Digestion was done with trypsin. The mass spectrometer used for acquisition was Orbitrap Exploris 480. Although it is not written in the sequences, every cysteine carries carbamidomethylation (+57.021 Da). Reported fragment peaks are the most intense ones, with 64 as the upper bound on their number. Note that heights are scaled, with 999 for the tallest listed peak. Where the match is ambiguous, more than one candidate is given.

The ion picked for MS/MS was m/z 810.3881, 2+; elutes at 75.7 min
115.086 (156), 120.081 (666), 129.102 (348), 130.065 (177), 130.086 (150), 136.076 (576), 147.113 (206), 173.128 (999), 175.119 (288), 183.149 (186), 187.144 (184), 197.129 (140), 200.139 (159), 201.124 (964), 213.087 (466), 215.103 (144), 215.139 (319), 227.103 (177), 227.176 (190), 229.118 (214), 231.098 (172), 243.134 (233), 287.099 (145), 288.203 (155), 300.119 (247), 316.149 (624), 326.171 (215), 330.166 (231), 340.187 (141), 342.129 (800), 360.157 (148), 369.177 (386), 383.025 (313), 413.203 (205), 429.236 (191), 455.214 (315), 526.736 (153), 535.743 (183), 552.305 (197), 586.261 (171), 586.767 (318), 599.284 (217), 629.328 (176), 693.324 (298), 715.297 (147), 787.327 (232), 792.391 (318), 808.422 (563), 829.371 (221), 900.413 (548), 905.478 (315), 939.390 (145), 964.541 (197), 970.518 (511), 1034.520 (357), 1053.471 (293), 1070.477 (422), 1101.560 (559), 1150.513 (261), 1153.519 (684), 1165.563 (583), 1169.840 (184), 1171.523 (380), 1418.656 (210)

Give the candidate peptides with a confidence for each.
DPELMELVEM[Oxidation]EIR
Match probability: 0.99

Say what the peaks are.
175.119	y(1)+
288.203	y(2)+
693.324	y(5)+
792.391	y(6)+
905.478	y(7)+
1034.520	y(8)+
1165.563	y(9)+
213.087	b(2)+
342.129	b(3)+
455.214	b(4)+
586.261	b(5)+
715.297	b(6)+
629.328	y(5)-CH4SO+
970.518	y(8)-CH4SO+
1101.560	y(9)-CH4SO+
340.187	int(PEL)

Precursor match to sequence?
Theoretical m/z = 810.3864, thus error = +2.1 ppm.